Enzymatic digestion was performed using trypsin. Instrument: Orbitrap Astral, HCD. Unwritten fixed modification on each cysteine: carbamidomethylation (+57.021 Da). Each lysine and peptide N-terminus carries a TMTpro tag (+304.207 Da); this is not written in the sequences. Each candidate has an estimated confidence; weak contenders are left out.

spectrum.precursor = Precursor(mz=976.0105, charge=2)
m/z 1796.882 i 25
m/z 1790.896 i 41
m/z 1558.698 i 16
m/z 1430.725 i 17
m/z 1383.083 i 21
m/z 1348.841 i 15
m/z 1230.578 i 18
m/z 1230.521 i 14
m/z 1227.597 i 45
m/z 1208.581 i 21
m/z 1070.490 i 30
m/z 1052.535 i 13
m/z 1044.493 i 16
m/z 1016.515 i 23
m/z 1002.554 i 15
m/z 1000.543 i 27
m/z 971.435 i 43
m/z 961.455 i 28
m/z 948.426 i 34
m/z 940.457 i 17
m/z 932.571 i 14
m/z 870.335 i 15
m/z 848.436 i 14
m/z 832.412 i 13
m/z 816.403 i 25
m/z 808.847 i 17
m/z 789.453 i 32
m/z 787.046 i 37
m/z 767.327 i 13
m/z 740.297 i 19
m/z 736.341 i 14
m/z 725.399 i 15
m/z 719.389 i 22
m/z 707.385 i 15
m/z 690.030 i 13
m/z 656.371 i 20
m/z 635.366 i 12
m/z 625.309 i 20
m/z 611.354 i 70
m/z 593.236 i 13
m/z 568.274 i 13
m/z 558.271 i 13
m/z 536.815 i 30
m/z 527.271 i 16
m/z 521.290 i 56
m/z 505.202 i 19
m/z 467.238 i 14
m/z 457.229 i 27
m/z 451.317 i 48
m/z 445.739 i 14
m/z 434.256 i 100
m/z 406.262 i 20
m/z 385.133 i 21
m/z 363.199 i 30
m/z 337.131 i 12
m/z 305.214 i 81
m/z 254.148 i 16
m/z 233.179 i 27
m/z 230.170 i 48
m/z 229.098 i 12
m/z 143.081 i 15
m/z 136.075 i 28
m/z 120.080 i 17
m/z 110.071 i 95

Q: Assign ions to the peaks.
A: b1 434.26, tag ion 305.21, y2 611.35, b2 521.29, y1 451.32, b8 1227.60, y5 1000.54, b4 719.39, a1 406.26, imm(F) 120.08, y9 1430.73, b5-H2O 832.41

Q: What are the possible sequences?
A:
* ESPTMTEFLCK, 99%

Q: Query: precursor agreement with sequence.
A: Using the theoretical m/z of 976.0117, one obtains an error of -1.2 ppm.

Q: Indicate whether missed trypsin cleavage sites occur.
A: Zero missed sites.